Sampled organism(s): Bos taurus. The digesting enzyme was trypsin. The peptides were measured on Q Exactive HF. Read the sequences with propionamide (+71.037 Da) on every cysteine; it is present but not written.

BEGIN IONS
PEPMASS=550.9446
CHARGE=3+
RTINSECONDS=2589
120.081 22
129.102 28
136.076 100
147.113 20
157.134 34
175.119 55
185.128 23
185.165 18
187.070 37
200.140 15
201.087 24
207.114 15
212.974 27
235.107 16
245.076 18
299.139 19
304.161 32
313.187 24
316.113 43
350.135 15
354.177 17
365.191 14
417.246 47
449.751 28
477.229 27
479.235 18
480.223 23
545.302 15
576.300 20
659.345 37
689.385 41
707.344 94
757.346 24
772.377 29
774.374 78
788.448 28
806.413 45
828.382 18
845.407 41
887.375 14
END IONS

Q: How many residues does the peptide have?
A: Peptide length = 14 residues.

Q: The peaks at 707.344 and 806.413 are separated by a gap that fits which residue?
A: The distance between the peaks is 99.069, which fits the residue mass of valine (V), 99.068.

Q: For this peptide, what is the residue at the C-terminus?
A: R = arginine.

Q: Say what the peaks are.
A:
175.12  y1
187.07  internal AD
200.14  a2
304.16  y2
354.18  b6(2+)
365.19  b3
417.25  y3
479.24  b4
545.30  y4
659.35  y5
707.34  b6
757.35  y6-17
774.37  y6
806.41  b7
828.38  y7-17
845.41  y7

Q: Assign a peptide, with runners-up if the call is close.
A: NLHNLDVADNQLER
Conf.: 99%

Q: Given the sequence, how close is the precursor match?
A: The deviation from the calculated m/z of 550.9447 is -0.1 ppm.